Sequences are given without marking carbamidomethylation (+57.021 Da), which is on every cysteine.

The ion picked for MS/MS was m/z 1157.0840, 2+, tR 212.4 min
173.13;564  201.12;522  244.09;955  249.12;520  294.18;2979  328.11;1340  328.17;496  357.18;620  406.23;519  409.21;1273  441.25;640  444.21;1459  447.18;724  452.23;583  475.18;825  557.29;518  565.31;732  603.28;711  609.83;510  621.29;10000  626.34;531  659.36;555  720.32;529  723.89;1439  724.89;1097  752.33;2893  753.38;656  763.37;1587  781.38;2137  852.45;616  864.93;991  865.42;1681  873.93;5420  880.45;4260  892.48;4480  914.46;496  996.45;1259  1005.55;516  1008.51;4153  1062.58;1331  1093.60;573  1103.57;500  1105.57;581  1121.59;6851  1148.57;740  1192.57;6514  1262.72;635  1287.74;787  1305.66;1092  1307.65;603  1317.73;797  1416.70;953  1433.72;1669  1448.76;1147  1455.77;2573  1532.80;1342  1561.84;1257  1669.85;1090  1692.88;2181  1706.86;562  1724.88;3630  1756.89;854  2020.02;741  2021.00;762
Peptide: SINELSHVQIPVMLMPDDFK
P(correct): 99%
Monoisotopic mass: 2312.1545 Da
Bonds covered: 15 of 19
From protein: Phosphatidylinositol 5-phosphate 4-kinase type-2 alpha (PIP4K2A, P48426)
Organism: Homo sapiens
Residues whose order the peaks leave open: S1-I2, N3-E4, P16-D17, F19-K20
Matched peaks:
* 621.29 = y5+
* 1121.59 = b10+
* 1192.57 = y10+
* 880.45 = b8+
* 1008.51 = b9+
* 294.18 = y2+
* 752.33 = y6+
* 1692.88 = b15+
* 781.38 = b7+
* 865.42 = y7+
* 1433.72 = y12+
* 763.37 = b7-H2O+
* 444.21 = b4+
* 1532.80 = y13+
* 328.11 = PDD internal
* 409.21 = y3+
* 996.45 = y8+
* 1561.84 = b14+
* 1448.76 = b13+
* 724.89 = b13++
* 1305.66 = y11+
* 1669.85 = y14+
* 244.09 = NE internal
* 1416.70 = y12-NH3+
* 1756.89 = y15+
* 1317.73 = b12+
* 2020.02 = b18+
* 1148.57 = p-NH3++
* 603.28 = y5-H2O+
* 441.25 = IPVM internal
* 357.18 = INE internal
* 852.45 = a8+
* 452.23 = SHVQ internal
* 1093.60 = a10+
* 173.13 = a2+
* 659.36 = b12++
* 201.12 = b2+
* 557.29 = b5+
* 609.83 = b11++
* 1103.57 = b10-H2O+
* 328.17 = PVM internal

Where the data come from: The specimen is from Homo sapiens. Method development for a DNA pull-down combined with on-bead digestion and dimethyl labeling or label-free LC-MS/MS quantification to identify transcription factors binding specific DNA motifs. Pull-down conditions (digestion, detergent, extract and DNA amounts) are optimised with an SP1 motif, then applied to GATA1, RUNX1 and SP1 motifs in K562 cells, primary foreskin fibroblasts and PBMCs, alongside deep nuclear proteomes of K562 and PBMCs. Peptide fragmentation: HCD.